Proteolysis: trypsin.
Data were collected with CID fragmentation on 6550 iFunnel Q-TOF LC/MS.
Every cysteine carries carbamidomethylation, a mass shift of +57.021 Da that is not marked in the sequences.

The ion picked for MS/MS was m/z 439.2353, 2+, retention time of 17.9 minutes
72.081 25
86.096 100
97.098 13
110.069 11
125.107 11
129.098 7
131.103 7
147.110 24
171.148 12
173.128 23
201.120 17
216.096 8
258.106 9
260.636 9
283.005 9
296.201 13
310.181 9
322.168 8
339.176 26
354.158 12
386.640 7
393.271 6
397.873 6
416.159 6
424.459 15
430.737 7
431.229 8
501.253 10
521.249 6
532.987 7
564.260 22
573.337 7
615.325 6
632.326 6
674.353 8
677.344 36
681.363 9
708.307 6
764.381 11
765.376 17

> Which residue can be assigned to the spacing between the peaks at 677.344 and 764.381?
The observed gap, 87.037, agrees with the residue mass of serine (S), 87.032.

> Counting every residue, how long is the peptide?
It contains 8 residues.

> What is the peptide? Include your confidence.
LSIDSQSK, 95%

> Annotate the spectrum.
ion	m/z
L/I immonium	86.10
y6	677.34
y6^2	339.18
y1	147.11
a2	173.13
y5	564.26
b2	201.12
b3-H2O	296.20
y7	764.38
SQ internal	216.10
y4-H2O	431.23

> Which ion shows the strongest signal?
m/z: 86.096 | Ion: L/I immonium | Description: the immonium ion of leucine or isoleucine